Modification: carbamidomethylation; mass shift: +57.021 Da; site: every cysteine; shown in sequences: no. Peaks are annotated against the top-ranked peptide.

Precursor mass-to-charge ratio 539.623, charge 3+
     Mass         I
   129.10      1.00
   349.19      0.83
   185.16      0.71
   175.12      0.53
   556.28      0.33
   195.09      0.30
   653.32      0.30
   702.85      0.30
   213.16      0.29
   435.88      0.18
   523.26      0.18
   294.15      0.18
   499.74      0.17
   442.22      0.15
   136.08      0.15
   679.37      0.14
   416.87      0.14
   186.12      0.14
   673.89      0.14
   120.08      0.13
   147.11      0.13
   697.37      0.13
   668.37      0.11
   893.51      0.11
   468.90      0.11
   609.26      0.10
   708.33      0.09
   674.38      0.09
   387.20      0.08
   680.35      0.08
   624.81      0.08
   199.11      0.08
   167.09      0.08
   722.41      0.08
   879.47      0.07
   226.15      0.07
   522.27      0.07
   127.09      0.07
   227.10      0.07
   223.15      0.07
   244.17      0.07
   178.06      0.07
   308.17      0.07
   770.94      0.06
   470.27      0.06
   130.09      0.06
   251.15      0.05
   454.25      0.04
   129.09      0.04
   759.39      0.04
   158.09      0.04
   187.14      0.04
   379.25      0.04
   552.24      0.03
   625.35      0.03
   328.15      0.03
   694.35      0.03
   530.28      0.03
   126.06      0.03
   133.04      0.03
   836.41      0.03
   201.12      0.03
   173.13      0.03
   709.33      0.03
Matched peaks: 175.12 [y1] | 387.20 [y3] | 697.37 [y6] | 349.19 [y6^2+] | 442.22 [y8^2+] | 499.74 [y9^2+] | 556.28 [y10^2+] | 624.81 [y11^2+] | 653.32 [y12^2+] | 435.88 [y12^3+] | 702.85 [y13^2+] | 468.90 [y13^3+] | 759.39 [y14^2+] | 213.16 [b2] | 158.09 [y1-NH3] | 679.37 [y6-H2O] | 680.35 [y6-NH3] | 185.16 [a2] | 167.09 [int. GH-CO] | 195.09 [int. GH] | 294.15 [int. VGH] | 308.17 [int. GHI]
Possible peptides:
- VIVGHIDADGPRPDR - near certain
Chemical formula: C69H113N23O22; Explained intensity: 56%; Protein match: Uncharacterized protein (DPMN_090662, A0A9D4KY49); Location: 29-43; Taxon: Dreissena polymorpha; Neutral mass: 1615.847 Da; Residues the ladder does not order: A8-D9, G10-R12, P13-D14

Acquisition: Sample origin: Dreissena polymorpha. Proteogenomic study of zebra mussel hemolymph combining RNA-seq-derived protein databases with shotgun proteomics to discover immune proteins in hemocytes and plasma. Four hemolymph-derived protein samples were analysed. The digestion used trypsin. The mass spectrometer used for acquisition was Q Exactive.